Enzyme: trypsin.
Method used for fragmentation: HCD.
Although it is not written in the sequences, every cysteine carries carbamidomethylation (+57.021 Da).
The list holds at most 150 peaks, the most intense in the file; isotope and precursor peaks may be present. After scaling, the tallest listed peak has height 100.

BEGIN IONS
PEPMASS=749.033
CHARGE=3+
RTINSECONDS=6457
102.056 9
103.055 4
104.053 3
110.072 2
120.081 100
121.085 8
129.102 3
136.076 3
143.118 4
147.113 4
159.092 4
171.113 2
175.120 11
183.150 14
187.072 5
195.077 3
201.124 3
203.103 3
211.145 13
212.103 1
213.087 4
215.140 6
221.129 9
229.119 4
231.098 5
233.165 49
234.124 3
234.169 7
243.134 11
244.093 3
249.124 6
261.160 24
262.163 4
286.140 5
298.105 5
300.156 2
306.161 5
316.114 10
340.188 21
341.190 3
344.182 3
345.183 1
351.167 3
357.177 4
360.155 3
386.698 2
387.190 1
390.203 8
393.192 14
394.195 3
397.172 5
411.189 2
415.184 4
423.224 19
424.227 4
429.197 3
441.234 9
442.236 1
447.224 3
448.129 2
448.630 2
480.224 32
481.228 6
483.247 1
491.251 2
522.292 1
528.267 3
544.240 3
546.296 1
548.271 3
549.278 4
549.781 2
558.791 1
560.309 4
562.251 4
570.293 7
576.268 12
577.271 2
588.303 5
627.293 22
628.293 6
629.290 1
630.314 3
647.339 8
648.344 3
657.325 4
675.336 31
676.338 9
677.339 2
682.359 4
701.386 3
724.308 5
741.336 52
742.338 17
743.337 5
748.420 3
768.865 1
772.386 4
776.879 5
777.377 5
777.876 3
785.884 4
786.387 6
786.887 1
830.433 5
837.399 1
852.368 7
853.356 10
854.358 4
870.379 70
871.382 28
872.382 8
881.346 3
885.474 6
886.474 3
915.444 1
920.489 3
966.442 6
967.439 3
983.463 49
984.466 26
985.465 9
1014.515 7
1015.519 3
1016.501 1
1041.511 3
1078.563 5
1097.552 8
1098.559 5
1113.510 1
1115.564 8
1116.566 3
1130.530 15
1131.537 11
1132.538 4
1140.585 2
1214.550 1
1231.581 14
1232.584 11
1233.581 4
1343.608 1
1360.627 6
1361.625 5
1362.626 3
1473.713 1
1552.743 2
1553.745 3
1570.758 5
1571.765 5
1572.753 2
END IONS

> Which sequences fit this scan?
FLEGEVPLETFLENFSSMR
Chance of being right: 99%

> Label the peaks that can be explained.
102.06: immonium E
104.05: immonium M
120.08: immonium F
121.09: immonium F 13C
175.12: y1
183.15: int(PL-28)
187.07: int(EG)
201.12: int(EV-28)
203.10: int(ET-28)
211.15: int(PL)
213.09: int(ET-18)
215.14: int(LE-28)
221.13: int(TF-28)
229.12: int(EV)
231.10: int(ET)
233.17: a2
234.17: a2 13C
243.13: int(LE)
244.09: int(EN)
249.12: int(TF)
261.16: b2
262.16: b2 13C
286.14: int(GEV)
298.11: int(EGE-18)
300.16: int(LEG)
306.16: y2
316.11: int(EGE)
340.19: int(PLE)
341.19: int(PLE) 13C
344.18: int(LET)
345.18: int(LET) 13C
357.18: int(LEN)
390.20: b3
393.19: y3
394.20: y3 13C
415.18: int(EGEV)
429.20: int(LEGE)
441.23: int(PLET)
442.24: int(PLET) 13C
447.22: b4
480.22: y4
481.23: y4 13C
491.25: int(LETF)
548.27: a5
576.27: b5
577.27: b5 13C
588.30: int(PLETF)
627.29: y5
628.29: y5 13C
647.34: a6
648.34: a6 13C
657.33: b6-18
675.34: b6
676.34: b6 13C
677.34: b6 13C2
701.39: int(PLETFL)
724.31: y6-17
741.34: y6
742.34: y6 13C
743.34: y6 13C2
772.39: b7
776.88: y13-18^2
777.38: y13-18^2 13C
777.88: y13-18^2 13C2
785.88: y13^2
786.39: y13^2 13C
786.89: y13^2 13C2
852.37: y7-18
853.36: y7-17
854.36: y7-17 13C
870.38: y7
871.38: y7 13C
872.38: y7 13C2
885.47: b8
886.47: b8 13C
966.44: y8-17
967.44: y8-17 13C
983.46: y8
984.47: y8 13C
985.47: y8 13C2
1014.52: b9
1015.52: b9 13C
1097.55: b10-18
1098.56: b10-18 13C
1113.51: y9-17
1115.56: b10
1116.57: b10 13C
1130.53: y9
1131.54: y9 13C
1132.54: y9 13C2
1214.55: y10-17
1231.58: y10
1232.58: y10 13C
1233.58: y10 13C2
1343.61: y11-17
1360.63: y11
1361.63: y11 13C
1362.63: y11 13C2
1473.71: y12
1552.74: y13-18
1553.75: y13-17
1570.76: y13
1571.77: y13 13C

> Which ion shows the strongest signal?
m/z 120.081 is immonium F: the immonium ion of phenylalanine.